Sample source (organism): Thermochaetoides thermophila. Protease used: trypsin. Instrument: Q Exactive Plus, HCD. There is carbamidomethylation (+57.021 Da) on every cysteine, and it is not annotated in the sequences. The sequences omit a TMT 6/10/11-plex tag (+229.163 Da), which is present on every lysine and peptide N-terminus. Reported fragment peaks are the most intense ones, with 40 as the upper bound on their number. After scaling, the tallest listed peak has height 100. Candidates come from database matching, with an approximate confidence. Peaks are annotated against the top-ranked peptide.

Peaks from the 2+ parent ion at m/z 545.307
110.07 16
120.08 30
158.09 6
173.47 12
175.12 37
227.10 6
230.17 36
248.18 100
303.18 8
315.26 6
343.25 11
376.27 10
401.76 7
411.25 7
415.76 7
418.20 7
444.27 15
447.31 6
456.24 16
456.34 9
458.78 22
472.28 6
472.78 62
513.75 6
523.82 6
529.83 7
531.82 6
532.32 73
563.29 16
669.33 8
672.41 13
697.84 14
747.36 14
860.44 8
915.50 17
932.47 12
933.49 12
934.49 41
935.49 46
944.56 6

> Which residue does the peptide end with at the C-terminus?
Arginine, R.

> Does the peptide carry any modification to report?
No modifications to list.

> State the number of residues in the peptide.
7 amino acid residues.

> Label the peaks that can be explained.
175.12 y1, 230.17 whole tag, 915.50 b6, 747.36 y6, 672.41 b4, 343.25 b1, 456.34 b2, 418.20 y3, 315.26 a1, 158.09 y1-NH3

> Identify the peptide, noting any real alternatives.
- ILSEQDR - 90%

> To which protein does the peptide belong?
ABC transporter domain-containing protein (CTHT_0010880, G0S0Q6, Chaetomium thermophilum), residues 820 to 826.

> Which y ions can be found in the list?
y1, y3 and y6.

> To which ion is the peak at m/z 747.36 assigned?
m/z 747.36 is identified as y6, representing the last 6 residues (LSEQDR), charge 1+.